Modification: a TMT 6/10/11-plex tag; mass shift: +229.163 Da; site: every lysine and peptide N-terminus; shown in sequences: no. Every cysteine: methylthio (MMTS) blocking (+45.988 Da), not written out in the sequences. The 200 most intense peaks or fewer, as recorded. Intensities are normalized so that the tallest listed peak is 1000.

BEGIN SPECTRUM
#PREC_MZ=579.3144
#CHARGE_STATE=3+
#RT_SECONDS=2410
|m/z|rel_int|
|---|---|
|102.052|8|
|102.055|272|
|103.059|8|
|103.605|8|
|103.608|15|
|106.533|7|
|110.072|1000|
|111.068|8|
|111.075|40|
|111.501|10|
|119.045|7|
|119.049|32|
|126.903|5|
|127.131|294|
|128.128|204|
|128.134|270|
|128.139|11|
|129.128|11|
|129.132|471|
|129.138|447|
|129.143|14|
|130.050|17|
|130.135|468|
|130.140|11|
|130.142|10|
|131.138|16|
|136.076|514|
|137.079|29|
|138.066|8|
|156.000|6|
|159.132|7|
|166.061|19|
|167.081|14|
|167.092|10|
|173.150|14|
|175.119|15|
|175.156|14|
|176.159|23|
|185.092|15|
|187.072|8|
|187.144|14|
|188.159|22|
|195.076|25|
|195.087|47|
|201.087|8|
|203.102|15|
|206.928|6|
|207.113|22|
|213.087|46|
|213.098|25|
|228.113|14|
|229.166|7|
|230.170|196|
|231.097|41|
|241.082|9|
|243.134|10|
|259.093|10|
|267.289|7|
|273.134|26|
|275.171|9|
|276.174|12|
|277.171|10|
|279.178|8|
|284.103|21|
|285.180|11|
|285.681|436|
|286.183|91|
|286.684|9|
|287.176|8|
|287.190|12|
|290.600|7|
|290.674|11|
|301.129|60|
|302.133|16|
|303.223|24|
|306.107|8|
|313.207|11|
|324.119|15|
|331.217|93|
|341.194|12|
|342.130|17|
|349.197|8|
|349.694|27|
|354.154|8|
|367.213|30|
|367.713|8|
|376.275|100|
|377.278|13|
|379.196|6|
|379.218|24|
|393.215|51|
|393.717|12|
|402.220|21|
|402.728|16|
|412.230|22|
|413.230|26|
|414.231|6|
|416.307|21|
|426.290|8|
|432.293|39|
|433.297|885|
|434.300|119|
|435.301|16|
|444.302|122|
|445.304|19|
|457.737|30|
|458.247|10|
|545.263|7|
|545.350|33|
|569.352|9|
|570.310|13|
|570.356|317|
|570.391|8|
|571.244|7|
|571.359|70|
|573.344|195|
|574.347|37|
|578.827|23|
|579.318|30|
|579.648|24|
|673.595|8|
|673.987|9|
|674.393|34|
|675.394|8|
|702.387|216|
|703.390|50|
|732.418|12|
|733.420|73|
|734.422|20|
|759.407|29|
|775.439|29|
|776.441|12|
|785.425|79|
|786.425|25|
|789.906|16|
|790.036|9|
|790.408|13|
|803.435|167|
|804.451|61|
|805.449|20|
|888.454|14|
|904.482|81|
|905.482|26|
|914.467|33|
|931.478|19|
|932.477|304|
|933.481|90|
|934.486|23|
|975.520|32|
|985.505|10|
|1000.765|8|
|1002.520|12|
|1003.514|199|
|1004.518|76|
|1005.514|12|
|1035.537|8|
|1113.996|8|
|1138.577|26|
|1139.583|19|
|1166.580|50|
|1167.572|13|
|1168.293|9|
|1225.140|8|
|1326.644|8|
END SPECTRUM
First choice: TLEETEAYHGK
Assignment confidence: confident, 99%
Mods: only the fixed ones | Theoretical neutral mass: 1734.9194 Da | Precursor mass error: +1.1 ppm | Matched intensity: 89% | Protein match: Myomesin-1 (MYOM1, A0A5F9DAG5) | Position in protein: 280-290 | Taxon: Oryctolagus cuniculus | Precursor neutral mass: 1734.921 Da | Order taken from the database: none
Assigned peaks: [(376.28, "y1"), (433.30, "y2"), (570.36, "y3"), (285.68, "y3 2+"), (733.42, "y4"), (367.21, "y4 2+"), (804.45, "y5"), (402.73, "y5 2+"), (331.22, "b1"), (444.30, "b2"), (573.34, "b3"), (702.39, "b4"), (803.44, "b5"), (932.48, "b6"), (1003.51, "b7"), (1166.58, "b8"), (277.17, "y3-NH3 2+"), (458.25, "y6-H2O 2+"), (426.29, "b2-H2O"), (785.43, "b5-H2O"), (914.47, "b6-H2O"), (985.51, "b7-H2O"), (303.22, "a1"), (416.31, "a2"), (545.35, "a3"), (674.39, "a4"), (775.44, "a5"), (904.48, "a6"), (975.52, "a7"), (1138.58, "a8"), (167.09, "int. HG-CO"), (195.09, "int. HG"), (201.09, "int. EA"), (203.10, "int. ET-CO"), (213.09, "int. ET-H2O"), (231.10, "int. ET"), (241.08, "int. EE-H2O"), (243.13, "int. LE"), (259.09, "int. EE"), (273.13, "int. YH-CO"), (301.13, "int. YH"), (302.13, "int. TEA"), (102.06, "imm E"), (110.07, "imm H"), (136.08, "imm Y"), (230.17, "whole tag"), (127.13, "reporter ion"), (128.13, "reporter ion"), (128.13, "reporter ion"), (128.14, "reporter ion"), (129.13, "reporter ion"), (129.13, "reporter ion"), (129.14, "reporter ion"), (129.14, "reporter ion"), (130.14, "reporter ion"), (130.14, "reporter ion"), (130.14, "reporter ion"), (131.14, "reporter ion"), (103.06, "imm E isotope"), (111.08, "imm H isotope"), (137.08, "imm Y isotope"), (286.18, "y3 2+ isotope"), (286.68, "y3 2+ 2nd isotope"), (367.71, "y4 2+ isotope"), (377.28, "y1 isotope"), (434.30, "y2 isotope"), (435.30, "y2 2nd isotope"), (445.30, "b2 isotope"), (571.36, "y3 isotope"), (574.35, "b3 isotope"), (675.39, "a4 isotope"), (703.39, "b4 isotope"), (734.42, "y4 isotope"), (776.44, "a5 isotope"), (786.43, "b5-H2O isotope"), (805.45, "y5 isotope"), (905.48, "a6 isotope"), (933.48, "b6 isotope"), (934.49, "b6 2nd isotope"), (1004.52, "b7 isotope"), (1005.51, "b7 2nd isotope"), (1139.58, "a8 isotope")]

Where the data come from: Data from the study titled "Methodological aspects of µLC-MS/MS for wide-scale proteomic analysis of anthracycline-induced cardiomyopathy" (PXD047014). Biological source: Oryctolagus cuniculus. Experimental condition: strain: New Zealand White; material: left ventricular myocardium; tmt channels: daunorubicin-treated and saline control, 3 animals each. Proteolysis: trypsin. Fragmentation by HCD; spectra measured on Q Exactive.